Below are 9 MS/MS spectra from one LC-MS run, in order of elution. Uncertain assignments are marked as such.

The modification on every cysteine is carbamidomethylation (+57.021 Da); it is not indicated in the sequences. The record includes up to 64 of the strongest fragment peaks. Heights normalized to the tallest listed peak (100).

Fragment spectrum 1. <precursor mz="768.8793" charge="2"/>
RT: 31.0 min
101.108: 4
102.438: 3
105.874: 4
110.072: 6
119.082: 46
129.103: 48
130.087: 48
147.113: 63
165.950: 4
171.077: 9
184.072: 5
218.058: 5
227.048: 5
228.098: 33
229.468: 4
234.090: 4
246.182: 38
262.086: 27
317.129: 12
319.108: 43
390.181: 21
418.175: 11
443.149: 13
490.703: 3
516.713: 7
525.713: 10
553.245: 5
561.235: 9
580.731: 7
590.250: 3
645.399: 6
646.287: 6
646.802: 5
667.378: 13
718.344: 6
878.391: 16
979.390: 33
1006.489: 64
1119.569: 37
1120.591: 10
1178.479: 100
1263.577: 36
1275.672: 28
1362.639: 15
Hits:
1. TCGVISHDSAAGIVK with a sodium ion in place of a proton (+21.982 Da) (unlocalised) - probable, 90%
Peaks accounted for: 147.113: y1, 246.182: y2, 645.399: y7, 1006.489: y10, 1119.569: y11, 1275.672: y13, 718.344: y14^2, 262.086: b2, 319.108: b3, 418.175: b4, 979.390: b9, 525.713: b10^2, 561.235: b11^2, 1178.479: b12, 646.287: b13^2, 129.103: y1-18, 130.087: y1-17, 516.713: b10-18^2, 580.731: b12-18^2, 234.090: a2, 390.181: a4, 218.058: CG internal, 317.129: CGV internal, 101.108: imm. K, 110.072: imm. H

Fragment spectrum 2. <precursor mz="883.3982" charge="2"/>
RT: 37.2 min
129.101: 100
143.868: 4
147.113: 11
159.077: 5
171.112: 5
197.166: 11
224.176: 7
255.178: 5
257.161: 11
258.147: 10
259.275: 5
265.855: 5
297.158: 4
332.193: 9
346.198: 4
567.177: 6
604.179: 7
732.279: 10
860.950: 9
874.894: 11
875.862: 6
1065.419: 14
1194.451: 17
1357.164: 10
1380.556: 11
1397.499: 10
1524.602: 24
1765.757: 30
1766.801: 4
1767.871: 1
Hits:
1. KLGSSVEFADSCMGQK and a sodium ion in place of a proton (+21.982 Da), position not fixed by the fragments - uncertain, 40%
2. another sequence or form - uncertain, 60%
Peaks accounted for: 147.113: y1, 332.193: y3, 1065.419: y9, 1194.451: y10, 1380.556: y12, 1524.602: y14, 129.101: y1-18, 257.161: y2-18, 258.147: y2-17, 224.176: b2-18

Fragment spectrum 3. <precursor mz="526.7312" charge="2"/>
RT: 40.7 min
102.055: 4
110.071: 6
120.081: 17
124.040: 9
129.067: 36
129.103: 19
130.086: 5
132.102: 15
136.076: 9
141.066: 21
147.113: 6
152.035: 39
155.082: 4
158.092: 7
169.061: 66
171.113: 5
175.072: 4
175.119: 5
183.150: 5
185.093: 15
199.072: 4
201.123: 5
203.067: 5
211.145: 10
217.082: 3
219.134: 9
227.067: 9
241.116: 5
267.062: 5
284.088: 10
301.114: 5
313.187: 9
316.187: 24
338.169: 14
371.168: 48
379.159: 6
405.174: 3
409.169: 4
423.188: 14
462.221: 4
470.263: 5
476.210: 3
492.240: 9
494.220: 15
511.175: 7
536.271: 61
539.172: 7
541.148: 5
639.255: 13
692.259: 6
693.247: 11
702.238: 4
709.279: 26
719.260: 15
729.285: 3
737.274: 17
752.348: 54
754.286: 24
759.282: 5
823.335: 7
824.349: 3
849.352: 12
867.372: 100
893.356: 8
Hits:
1. GQDSEPTPSL with a sodium ion in place of a proton (+21.982 Da) (unlocalised) - probable, 90%
Peaks accounted for: 132.102: y1, 219.134: y2, 316.187: y3, 752.348: y7, 867.372: y8, 301.114: b3, 539.172: b5, 737.274: b7, 201.123: y2-18, 169.061: b2-17, 284.088: b3-17, 719.260: b7-18, 158.092: a2, 511.175: a5, 709.279: a7

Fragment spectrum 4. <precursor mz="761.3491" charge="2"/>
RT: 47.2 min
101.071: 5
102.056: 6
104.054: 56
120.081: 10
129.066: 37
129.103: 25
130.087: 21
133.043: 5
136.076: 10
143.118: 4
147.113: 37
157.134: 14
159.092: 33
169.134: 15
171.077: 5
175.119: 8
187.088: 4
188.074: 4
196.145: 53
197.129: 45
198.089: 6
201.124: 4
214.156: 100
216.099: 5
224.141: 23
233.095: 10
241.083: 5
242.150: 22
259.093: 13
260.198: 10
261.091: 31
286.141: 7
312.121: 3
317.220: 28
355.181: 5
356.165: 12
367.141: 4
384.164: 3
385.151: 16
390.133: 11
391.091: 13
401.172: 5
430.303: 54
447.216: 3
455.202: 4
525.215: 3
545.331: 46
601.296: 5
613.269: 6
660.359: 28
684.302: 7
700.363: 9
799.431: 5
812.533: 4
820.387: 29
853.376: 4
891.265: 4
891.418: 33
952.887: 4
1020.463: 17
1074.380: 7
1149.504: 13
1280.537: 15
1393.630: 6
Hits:
1. QIMEEACN[Deamidated]DLGLK - secure, 99%
Peaks accounted for: 147.113: y1, 260.198: y2, 317.220: y3, 430.303: y4, 545.331: y5, 660.359: y6, 820.387: y7, 891.418: y8, 1020.463: y9, 1149.504: y10, 1280.537: y11, 1393.630: y12, 242.150: b2, 129.103: y1-18, 130.087: y1-17, 224.141: b2-18, 355.181: b3-18, 356.165: b3-17, 613.269: b5-18, 684.302: b6-18, 1074.380: b9-18, 101.071: a1, 214.156: a2, 233.095: ME-28 internal, 241.083: EE-18 internal, 259.093: EE internal, 261.091: ME internal, 286.141: DLG internal, 390.133: MEE internal, 391.091: CN[Deamidated]D internal, 102.056: imm. E, 104.054: imm. M, 133.043: imm. C(cam)

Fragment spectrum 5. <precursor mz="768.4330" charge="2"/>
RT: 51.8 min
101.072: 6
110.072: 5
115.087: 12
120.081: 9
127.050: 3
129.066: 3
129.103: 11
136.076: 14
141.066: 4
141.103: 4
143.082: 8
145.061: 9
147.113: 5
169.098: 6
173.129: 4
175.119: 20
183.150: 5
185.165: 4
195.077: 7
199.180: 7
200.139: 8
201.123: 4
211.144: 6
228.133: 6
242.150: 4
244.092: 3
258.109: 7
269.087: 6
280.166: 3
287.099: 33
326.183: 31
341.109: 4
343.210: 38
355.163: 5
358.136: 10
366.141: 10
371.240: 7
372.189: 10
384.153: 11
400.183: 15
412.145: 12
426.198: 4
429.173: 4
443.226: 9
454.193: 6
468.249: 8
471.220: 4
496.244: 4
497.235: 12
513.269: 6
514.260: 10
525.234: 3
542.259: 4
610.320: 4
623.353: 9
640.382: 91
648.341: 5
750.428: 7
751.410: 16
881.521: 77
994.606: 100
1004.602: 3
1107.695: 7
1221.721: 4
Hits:
1. AAN[Deamidated]GNILIQPSIPAR - secure, 99%
Peaks accounted for: 175.119: y1, 343.210: y3, 640.382: y6, 881.521: y8, 994.606: y9, 1107.695: y10, 143.082: b2, 258.109: b3, 429.173: b5, 542.259: b6, 326.183: y3-17, 623.353: y6-17, 412.145: b5-17, 525.234: b6-17, 115.087: a2, 514.260: a6, 141.103: PA-28 internal, 169.098: PA internal, 173.129: SI-28 internal, 183.150: IP-28 internal, 200.139: NI-28 internal, 201.123: SI internal, 211.144: IP internal, 228.133: NI internal, 242.150: IQ internal, 244.092: AN[Deamidated]G internal, 287.099: N[Deamidated]GN internal, 358.136: AN[Deamidated]GN internal, 400.183: N[Deamidated]GNI internal, 101.072: imm. Q

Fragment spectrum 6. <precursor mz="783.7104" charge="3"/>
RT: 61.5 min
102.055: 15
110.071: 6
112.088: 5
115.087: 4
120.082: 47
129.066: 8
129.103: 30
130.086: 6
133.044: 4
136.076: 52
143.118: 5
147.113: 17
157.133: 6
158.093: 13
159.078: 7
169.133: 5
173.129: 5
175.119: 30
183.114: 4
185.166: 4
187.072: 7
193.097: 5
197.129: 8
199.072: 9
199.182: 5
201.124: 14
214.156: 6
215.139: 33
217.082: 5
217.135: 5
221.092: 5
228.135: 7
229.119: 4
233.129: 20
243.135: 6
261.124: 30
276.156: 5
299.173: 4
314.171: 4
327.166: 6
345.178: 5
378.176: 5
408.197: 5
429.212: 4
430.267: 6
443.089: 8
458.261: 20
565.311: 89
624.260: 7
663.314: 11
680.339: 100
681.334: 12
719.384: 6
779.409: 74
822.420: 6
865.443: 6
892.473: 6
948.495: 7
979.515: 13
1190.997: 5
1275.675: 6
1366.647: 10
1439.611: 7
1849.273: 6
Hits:
1. KTDIPYFTDCESLVN[Deamidated]GLGYR - probable, 90%
Peaks accounted for: 175.119: y1, 565.311: y5, 680.339: y6, 779.409: y7, 979.515: y9, 345.178: b3, 458.261: b4, 865.443: b7, 158.093: y1-17, 378.176: y3-17, 663.314: y6-17, 327.166: b3-18, 948.495: b8-18, 1439.611: b12-18, 430.267: a4, 173.129: SL-28 internal, 183.114: SL-18 internal, 193.097: GY-28 internal, 199.072: TD-18 internal, 201.124: SL internal, 217.082: TD internal, 221.092: GY internal, 228.135: GLG internal, 229.119: DI internal, 233.129: PY-28 internal, 261.124: PY internal, 102.055: imm. E, 112.088: imm. R-17, 120.082: imm. F, 133.044: imm. C(cam), 136.076: imm. Y

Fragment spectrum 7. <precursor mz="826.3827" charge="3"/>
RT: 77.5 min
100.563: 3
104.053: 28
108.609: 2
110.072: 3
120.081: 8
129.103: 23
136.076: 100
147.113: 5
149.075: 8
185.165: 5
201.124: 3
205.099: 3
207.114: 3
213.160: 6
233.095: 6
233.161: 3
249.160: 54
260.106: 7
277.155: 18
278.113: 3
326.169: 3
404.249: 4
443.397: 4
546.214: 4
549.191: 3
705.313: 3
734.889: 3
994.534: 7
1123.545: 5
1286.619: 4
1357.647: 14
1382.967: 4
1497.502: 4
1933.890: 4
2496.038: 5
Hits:
1. YIMQGYMTMAYEAYNELKEK at M+1 - probable, 90%
Peaks accounted for: 147.113: y1, 404.249: y3, 994.534: y8, 1123.545: y9, 1286.619: y10, 1357.647: y11, 277.155: b2, 129.103: y1-18, 249.160: a2, 205.099: MT-28 internal, 233.095: MT internal, 260.106: MQ internal, 278.113: YN internal, 104.053: imm. M, 136.076: imm. Y

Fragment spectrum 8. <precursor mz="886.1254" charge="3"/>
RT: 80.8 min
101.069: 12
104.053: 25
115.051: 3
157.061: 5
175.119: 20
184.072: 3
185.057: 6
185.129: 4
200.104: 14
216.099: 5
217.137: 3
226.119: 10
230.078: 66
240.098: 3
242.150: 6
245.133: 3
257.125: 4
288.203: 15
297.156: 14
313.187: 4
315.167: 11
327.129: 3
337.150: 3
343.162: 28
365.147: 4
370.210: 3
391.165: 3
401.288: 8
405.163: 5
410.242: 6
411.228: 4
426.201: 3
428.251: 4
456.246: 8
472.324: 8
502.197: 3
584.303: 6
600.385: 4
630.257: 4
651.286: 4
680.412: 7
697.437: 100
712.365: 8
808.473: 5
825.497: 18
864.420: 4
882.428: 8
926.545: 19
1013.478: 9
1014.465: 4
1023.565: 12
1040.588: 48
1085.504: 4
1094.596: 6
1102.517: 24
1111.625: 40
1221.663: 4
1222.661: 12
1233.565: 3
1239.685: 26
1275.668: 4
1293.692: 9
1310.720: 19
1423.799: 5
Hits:
1. NN[Deamidated]ILQQSTMAMLAQANTQPQAILR - favoured, 70%
2. N[Deamidated]NILQQSTMAMLAQANTQPQAILR - outside chance, 30%
Peaks accounted for (best match): 175.119: y1, 288.203: y2, 401.288: y3, 472.324: y4, 600.385: y5, 697.437: y6, 825.497: y7, 926.545: y8, 1040.588: y9, 1111.625: y10, 1239.685: y11, 1310.720: y12, 1423.799: y13, 230.078: b2, 343.162: b3, 456.246: b4, 584.303: b5, 712.365: b6, 1102.517: b10, 1233.565: b11, 680.412: y6-17, 808.473: y7-17, 1023.565: y9-17, 1094.596: y10-17, 1221.663: y11-18, 1222.661: y11-17, 1293.692: y12-17, 882.428: b8-18, 1013.478: b9-18, 1014.465: b9-17, 1085.504: b10-17, 315.167: a3, 428.251: a4, 185.129: LA internal, 200.104: AQ internal, 216.099: QS internal, 217.137: ML-28 internal, 226.119: QP internal, 242.150: LQ internal, 245.133: ML internal, 257.125: QQ internal, 297.156: PQA internal, 313.187: LAQ internal, 370.210: LQQ internal, 391.165: STMA internal, 410.242: PQAI internal, 104.053: imm. M

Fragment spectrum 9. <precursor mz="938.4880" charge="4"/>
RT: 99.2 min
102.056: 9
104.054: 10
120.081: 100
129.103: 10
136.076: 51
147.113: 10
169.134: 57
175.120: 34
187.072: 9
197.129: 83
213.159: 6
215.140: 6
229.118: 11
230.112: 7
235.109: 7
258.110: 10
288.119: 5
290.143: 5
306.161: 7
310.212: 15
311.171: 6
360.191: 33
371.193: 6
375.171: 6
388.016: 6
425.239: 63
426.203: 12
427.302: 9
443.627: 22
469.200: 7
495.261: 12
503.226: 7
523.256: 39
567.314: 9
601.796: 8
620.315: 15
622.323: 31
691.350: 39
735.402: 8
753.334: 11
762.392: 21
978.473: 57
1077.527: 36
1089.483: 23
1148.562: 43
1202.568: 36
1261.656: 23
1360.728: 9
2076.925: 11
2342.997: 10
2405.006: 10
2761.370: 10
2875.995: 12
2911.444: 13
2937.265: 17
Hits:
1. MSGVQTQEIDLPVLDAAVPVYYVIAVSEAASNLMR at M+1 - probable, 90%
Peaks accounted for: 175.120: y1, 306.161: y2, 620.315: y5, 691.350: y6, 762.392: y7, 978.473: y9, 1077.527: y10, 1148.562: y11, 1261.656: y12, 1360.728: y13, 375.171: b4, 503.226: b5, 1089.483: b10, 1202.568: b11, 622.323: y12-18^2, 230.112: AAS internal, 258.110: DAA internal, 288.119: SEA internal, 310.212: LPV internal, 360.191: PVY internal, 371.193: QEI internal, 425.239: DLPV internal, 426.203: VYY internal, 523.256: PVYY internal, 567.314: PVLDAA internal, 735.402: PVYYVI internal, 102.056: imm. E, 104.054: imm. M, 136.076: imm. Y

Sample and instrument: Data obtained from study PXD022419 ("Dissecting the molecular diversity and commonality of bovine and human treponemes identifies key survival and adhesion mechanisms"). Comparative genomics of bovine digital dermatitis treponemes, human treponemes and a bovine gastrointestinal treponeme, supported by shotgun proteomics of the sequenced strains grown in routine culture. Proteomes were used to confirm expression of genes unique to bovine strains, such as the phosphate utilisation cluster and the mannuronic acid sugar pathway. The sample: material: cell pellet. The digestion used trypsin. Which instrument? Q Exactive.